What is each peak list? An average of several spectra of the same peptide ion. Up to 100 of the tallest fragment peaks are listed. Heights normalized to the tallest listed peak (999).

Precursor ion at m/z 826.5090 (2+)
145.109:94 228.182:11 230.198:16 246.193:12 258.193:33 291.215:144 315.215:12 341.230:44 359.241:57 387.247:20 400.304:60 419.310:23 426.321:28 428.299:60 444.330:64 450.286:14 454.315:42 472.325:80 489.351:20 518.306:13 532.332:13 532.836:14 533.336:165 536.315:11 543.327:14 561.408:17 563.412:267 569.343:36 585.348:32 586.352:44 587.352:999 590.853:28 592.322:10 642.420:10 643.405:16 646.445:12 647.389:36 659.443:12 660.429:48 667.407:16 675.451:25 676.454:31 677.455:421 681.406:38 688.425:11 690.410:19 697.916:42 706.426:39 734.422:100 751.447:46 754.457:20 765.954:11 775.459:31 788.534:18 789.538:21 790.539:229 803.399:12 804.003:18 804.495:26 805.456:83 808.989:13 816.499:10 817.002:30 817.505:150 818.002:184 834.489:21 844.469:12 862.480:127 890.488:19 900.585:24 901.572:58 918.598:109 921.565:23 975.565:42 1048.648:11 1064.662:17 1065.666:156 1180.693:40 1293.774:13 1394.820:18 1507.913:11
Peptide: (+144.10)-LTLDFQINK(+144.10)K(+144.10) - secure
Modified residues: an iTRAQ 4-plex tag on the N-terminus, an iTRAQ 4-plex tag on K9 and an iTRAQ 4-plex tag on K10; Molecular formula: C68[13C]9H130N17[15N]3O19; Calculated mass: 1651.0034 Da; Intensity explained: 80%
Peak assignments: 291.215 -> y1, 563.412 -> y2, 677.455 -> y3, 790.539 -> y4, 918.598 -> y5, 1065.666 -> y6, 533.336 -> y6 2+, 1180.693 -> y7, 590.853 -> y7 2+, 1293.774 -> y8, 647.389 -> y8 2+, 1394.820 -> y9, 697.916 -> y9 2+, 258.193 -> b1, 359.241 -> b2, 472.325 -> b3, 587.352 -> b4, 734.422 -> b5, 862.480 -> b6, 975.565 -> b7, 681.406 -> b9 2+, 659.443 -> y3-H2O, 660.429 -> y3-NH3, 901.572 -> y5-NH3, 1048.648 -> y6-NH3, 341.230 -> b2-H2O, 454.315 -> b3-H2O, 569.343 -> b4-H2O, 844.469 -> b6-H2O, 230.198 -> a1, 444.330 -> a3, 706.426 -> a5, 834.489 -> a6, 817.505 -> precursor-H2O 2+, 818.002 -> precursor-NH3 2+, 387.247 -> internal NK(+144.10), 145.109 -> cleaved tag

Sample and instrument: The material is from Plasmodium falciparum. Precursors were fragmented using HCD.